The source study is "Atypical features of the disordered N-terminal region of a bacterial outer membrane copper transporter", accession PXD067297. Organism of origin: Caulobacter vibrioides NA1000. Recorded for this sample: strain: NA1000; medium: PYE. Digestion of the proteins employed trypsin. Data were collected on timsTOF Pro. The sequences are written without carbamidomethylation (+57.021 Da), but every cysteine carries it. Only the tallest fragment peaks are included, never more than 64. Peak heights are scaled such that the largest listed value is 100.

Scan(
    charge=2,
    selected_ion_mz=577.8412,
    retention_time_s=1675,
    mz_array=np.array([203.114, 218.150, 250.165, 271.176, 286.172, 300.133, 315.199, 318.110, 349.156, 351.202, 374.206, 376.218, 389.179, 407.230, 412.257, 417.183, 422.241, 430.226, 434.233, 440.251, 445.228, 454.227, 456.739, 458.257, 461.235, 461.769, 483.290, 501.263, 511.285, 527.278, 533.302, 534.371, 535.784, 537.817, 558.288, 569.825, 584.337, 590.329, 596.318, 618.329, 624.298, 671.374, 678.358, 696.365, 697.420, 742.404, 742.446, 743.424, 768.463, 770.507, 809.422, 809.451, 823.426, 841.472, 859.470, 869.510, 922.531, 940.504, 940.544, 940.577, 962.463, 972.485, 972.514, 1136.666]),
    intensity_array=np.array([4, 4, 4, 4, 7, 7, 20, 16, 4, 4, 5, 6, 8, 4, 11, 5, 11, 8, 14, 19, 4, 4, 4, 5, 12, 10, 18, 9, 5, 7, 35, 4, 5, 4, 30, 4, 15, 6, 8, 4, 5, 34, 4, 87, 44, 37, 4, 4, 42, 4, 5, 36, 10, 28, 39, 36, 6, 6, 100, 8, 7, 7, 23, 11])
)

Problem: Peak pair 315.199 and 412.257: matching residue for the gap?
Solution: For a gap of 97.058, the match is proline (P), with residue mass 97.053.

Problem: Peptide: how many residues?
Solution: The peptide has 12 residues.

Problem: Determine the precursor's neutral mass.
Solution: The expression (m/z − 1.00728) × 2 evaluates to 1153.668 Da.

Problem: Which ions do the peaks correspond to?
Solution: 315.199: y3, 412.257: y4, 483.290: y5, 584.337: y6, 697.420: y7, 768.463: y8, 869.510: y9, 940.544: y10, 286.172: b3, 458.257: b5, 743.424: b8, 376.218: y8-NH3^2, 922.531: y10-H2O, 461.769: y10-H2O^2, 440.251: b5-H2O

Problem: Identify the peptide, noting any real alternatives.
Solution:
1. TIATALTAPAPK: confident

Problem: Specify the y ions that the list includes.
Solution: y3, y4, y5, y6, y7, y8, y9 and y10.

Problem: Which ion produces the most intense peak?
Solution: The peak at m/z 940.544 comes from y10, that is, the last 10 residues (ATALTAPAPK), charge 1+.

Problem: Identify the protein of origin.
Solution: 11-cis retinol dehydrogenase (CCNA_02954, A0A0H3CB30), residues 238 to 249.